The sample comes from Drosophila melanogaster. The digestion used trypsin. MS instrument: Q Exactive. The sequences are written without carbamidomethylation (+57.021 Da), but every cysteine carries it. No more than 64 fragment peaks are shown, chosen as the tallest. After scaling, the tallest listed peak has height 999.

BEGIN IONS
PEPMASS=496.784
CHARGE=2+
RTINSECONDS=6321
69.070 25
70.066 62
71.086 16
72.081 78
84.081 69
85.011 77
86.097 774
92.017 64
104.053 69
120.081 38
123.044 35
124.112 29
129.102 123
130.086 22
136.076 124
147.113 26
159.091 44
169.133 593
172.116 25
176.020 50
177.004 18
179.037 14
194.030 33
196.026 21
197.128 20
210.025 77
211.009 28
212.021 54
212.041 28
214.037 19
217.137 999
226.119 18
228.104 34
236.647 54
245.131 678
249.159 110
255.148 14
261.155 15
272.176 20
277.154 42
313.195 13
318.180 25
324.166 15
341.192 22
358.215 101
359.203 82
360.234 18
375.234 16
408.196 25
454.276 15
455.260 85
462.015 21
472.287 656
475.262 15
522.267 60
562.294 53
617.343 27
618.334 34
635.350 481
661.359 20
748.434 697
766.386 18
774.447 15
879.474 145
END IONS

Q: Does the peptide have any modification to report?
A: Negative.

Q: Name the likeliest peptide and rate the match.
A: IMLYPSRI
P(correct): 0.99

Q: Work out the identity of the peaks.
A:
ion	m/z
imm. P	70.066
imm. L/I	86.097
imm. M	104.053
imm. Y	136.076
a2	217.137
y4^2	236.647
b2	245.131
LY-28 internal	249.159
LY internal	277.154
y5^2	318.180
PSR internal	341.192
b3	358.215
y3	375.234
MLY internal	408.196
y4-18	454.276
y4-17	455.260
y4	472.287
y5-18	617.343
b5	618.334
y5	635.350
y6	748.434
y7	879.474

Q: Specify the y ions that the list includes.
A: y3, y4, y5, y6 and y7.

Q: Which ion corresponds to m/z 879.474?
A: m/z 879.474 is assigned as y7, that is, the last 7 residues (MLYPSRI), charge 1+.

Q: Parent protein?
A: Large ribosomal subunit protein eL33 (RpL35A, Q9VNB9), residues 150 to 157.

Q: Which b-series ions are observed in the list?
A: b2, b3 and b5.